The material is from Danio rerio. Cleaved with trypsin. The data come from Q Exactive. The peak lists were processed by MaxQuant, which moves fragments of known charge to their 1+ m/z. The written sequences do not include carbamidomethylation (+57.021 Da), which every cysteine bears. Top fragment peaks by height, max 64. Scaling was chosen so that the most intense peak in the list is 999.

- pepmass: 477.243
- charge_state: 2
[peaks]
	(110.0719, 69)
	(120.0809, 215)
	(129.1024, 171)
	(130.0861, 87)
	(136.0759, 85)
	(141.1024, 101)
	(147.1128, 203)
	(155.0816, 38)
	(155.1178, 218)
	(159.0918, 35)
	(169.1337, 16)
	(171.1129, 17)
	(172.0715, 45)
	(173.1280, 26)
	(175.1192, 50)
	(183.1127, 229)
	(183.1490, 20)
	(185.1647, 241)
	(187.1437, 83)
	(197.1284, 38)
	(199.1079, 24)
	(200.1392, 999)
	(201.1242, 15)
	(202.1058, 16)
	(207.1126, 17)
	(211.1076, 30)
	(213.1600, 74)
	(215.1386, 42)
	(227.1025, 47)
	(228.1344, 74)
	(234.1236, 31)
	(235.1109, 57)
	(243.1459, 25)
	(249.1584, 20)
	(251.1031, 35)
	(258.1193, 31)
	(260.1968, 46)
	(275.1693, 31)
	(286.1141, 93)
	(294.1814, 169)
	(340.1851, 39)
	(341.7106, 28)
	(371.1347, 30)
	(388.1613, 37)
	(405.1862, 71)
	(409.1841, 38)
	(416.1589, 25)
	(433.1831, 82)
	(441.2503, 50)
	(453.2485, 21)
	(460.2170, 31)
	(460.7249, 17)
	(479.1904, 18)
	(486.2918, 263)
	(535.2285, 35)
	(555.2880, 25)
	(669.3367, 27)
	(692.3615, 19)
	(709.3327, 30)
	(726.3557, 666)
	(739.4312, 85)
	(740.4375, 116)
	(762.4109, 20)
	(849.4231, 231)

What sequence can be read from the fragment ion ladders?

Neutral precursor mass: 952.471 Da, from m/z 477.243 at charge 2+.

y ions in order from the C-terminus, measured from water plus a proton (19.018):
y1 147.1128: +128.0950 = K
y2 294.1814: +147.0686 = F
y3 441.2503: +147.0689 = F
y4 555.2880: +114.0377 = N
y5 669.3367: +114.0487 = N
y6 726.3557: +57.0190 = G
Subtracting the last y ion from MH+: 227.12 = a gap that fits A + R, or L/I + N, or Q + V (order open)

What the steps support is [227.12]GNNFFK; they leave the rest open.

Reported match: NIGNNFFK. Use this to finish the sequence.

227.12 = NI (calculated 227.127)
Peptide mass: 952.477 Da (calculated).

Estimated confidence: 90%
Matched peaks: 120.08 imm F | 129.10 y1-H2O | 130.09 y1-NH3 | 147.11 y1 | 171.11 IG internal | 172.07 GN internal | 200.14 a2 | 211.11 b2-NH3 | 228.13 b2 | 286.11 GNN internal | 294.18 y2 | 409.18 NFF internal | 433.18 GNNF internal | 441.25 y3 | 555.29 y4 | 669.34 y5 | 709.33 y6-NH3 | 726.36 y6